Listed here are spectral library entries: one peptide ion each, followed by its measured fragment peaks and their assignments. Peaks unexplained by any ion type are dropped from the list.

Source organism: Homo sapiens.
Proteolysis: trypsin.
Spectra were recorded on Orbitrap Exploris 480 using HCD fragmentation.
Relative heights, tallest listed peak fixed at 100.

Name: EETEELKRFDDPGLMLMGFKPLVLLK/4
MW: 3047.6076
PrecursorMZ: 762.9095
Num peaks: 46
120.08 22 imm. F
129.10 100 y(1)-H2O
130.09 28 y(1)-NH3
147.11 50 y(1)
183.15 12 internal PL-CO
211.14 16 internal PL
213.09 16 internal DP
231.10 53 a(2)
241.08 19 b(2)-H2O
259.09 22 b(2)
260.20 24 y(2)
310.21 20 internal PLV
342.13 18 b(3)-H2O
360.14 10 b(3)
373.28 14 y(3)
399.21 9 internal PGLM
423.30 18 internal PLVL
438.31 5 internal KPLV
471.17 7 b(4)-H2O
472.35 6 y(4)
507.84 9 y(9)++
512.29 8 internal PGLML
536.38 7 internal PLVLL
573.36 12 y(10)++
682.49 60 y(6)
687.81 23 b(11)-H2O++
696.82 18 b(11)++
758.41 29 parent-H2O++++
758.66 41 parent-NH3++++
758.91 30 parent-NH3++++ 13C
773.44 13 y(20)+++
821.39 20 b(14)-H2O++
829.00 26 y(15)++
830.40 18 b(14)++
886.91 20 b(15)-H2O++
930.85 11 y(24)+++
943.45 9 b(16)-H2O++
1014.67 38 y(9)
1046.50 4 b(18)++
1120.03 6 b(19)++
1145.71 24 y(10)
1258.80 9 y(11)
1374.61 13 b(11)-H2O
1389.83 6 y(12)
1392.63 11 b(11)
1656.99 2 y(15)
Posterior probability: 99%

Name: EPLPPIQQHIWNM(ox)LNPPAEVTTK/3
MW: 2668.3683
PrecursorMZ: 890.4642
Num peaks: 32
129.10 6 y(1)-H2O
147.11 4 y(1)
183.15 6 internal PL-CO
199.11 12 a(2)
209.09 11 b(2)-H2O
211.14 4 internal PL
227.10 11 b(2)
248.16 6 y(2)
308.20 4 internal PLP
322.18 9 b(3)-H2O
340.19 5 b(3)
349.21 9 y(3)
395.19 10 internal PPAE
419.23 6 b(4)-H2O
421.73 16 y(8)++
448.28 7 y(4)
494.26 10 internal PPAEV
577.32 4 y(5)
595.31 5 internal PPAEVT
701.37 14 internal PPIQQH
745.41 19 y(7)
824.45 7 y(8)-H2O
842.46 100 y(8)
939.47 6 y(9)-NH3
956.51 21 y(9)
1069.59 8 y(10)
1133.61 6 y(20)-CH4SO++
1134.10 10 y(20)-CH4SO++ 13C
1165.60 15 y(20)++
1216.63 1 y(11)
1516.75 4 y(13)
1582.78 2 b(13)-H2O
Posterior probability: 99%

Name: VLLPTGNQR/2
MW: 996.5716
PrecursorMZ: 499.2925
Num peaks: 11
175.12 32 y(1)
185.16 52 a(2)
213.16 65 b(2)
336.67 30 y(6)++
393.22 5 y(7)++
400.19 7 y(3)-NH3
474.24 12 y(4)
575.29 23 y(5)
655.32 6 y(6)-NH3
672.34 100 y(6)
785.43 23 y(7)
Posterior probability: 98%

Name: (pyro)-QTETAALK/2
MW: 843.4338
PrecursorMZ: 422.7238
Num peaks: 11
129.10 92 y(1)-H2O
130.09 45 y(1)-NH3
147.11 100 y(1)
213.09 29 b(2)
244.13 25 internal TAA
260.20 50 y(2)
331.23 27 y(3)
402.27 24 y(4)
496.20 25 b(5)-H2O
503.32 41 y(5)
614.35 19 y(6)-H2O
Posterior probability: 99%